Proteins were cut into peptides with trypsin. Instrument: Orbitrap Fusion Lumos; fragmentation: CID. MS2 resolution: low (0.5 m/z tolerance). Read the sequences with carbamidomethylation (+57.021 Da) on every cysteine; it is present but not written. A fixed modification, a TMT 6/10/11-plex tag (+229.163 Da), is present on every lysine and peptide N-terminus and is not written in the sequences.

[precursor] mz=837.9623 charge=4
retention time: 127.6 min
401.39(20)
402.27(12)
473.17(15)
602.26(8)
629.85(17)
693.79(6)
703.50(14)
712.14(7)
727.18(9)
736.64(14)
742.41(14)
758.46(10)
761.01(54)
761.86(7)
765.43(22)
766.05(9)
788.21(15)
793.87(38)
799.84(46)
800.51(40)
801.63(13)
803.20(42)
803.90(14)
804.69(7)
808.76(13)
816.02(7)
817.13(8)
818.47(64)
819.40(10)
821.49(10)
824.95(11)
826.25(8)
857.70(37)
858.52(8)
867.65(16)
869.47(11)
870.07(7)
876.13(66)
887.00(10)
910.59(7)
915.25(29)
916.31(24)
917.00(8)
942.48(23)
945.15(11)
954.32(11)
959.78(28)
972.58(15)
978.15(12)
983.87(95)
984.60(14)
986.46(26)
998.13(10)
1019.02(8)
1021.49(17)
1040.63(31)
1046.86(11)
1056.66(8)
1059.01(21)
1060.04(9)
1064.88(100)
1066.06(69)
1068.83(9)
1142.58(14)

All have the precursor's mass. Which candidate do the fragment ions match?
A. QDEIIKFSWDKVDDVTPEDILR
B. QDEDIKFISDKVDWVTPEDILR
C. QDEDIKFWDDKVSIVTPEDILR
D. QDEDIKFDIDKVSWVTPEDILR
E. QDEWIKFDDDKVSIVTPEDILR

QDEWIKFDDDKVSIVTPEDILR, option E. Matched fragment ions of the b and y series: 15 for A, 15 for B, 24 for C, 15 for D and 28 for E.

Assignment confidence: 0.99
Ions assigned:
401.39 y_3
473.17 b_2
602.26 b_3
629.85 b_6++
703.50 b_7++ or b_11+++
742.41 y_6
761.01 b_8++
788.21 b_4
799.84 y_12++
803.20 b_14+++
818.47 b_9++
826.25 y_7-NH3
857.70 y_13++
870.07 b_16+++
876.13 b_10++
915.25 y_14++
942.48 y_8
959.78 y_20+++
972.58 y_15++
983.87 b_19+++
998.13 y_21+++
1142.58 y_10